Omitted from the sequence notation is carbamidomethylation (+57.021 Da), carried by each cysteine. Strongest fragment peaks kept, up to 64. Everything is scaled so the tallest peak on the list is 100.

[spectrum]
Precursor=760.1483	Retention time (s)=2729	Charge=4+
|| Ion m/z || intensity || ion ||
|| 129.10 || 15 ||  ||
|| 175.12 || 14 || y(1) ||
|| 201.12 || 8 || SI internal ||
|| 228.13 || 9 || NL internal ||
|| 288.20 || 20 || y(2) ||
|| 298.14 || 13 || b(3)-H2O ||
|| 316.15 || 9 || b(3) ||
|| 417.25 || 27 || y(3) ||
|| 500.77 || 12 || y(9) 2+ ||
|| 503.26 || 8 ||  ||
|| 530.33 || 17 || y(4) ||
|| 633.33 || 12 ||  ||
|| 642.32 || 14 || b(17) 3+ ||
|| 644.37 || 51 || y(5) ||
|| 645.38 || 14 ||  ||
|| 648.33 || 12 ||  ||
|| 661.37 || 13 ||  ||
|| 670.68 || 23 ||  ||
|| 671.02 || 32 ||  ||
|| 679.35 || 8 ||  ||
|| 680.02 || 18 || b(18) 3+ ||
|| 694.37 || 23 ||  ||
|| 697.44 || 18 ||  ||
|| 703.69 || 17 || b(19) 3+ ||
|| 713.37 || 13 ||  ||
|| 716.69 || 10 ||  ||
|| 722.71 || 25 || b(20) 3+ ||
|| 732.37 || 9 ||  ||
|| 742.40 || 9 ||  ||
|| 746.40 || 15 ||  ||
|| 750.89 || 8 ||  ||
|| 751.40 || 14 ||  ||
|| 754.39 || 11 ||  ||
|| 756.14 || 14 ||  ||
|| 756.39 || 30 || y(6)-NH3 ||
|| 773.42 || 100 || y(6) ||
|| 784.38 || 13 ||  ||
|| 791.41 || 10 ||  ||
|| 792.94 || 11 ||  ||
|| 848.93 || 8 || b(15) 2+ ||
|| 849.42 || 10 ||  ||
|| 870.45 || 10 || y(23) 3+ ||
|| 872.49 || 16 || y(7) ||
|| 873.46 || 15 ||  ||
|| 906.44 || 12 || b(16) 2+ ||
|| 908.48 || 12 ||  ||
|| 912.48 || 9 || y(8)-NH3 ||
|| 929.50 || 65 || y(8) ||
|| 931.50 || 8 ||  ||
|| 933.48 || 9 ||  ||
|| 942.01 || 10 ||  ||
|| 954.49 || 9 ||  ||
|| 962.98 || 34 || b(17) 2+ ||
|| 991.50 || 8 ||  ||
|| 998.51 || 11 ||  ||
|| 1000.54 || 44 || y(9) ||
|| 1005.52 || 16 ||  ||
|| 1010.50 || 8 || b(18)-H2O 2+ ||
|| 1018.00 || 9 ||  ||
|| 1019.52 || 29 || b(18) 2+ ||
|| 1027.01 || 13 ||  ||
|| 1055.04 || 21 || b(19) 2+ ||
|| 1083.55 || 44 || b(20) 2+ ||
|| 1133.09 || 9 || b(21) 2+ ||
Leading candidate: DSILSHKVLDEDSKEDLLAGVENLEIR (0.99)
PTMs: none
Molecular formula: C130H217N35O48
Precursor mass error: +0.8 ppm
Precursor neutral mass: 3036.564 Da

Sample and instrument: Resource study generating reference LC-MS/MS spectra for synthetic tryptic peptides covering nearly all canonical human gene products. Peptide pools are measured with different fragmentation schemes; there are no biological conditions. Frag. method: HCD. Material: synthetic peptides.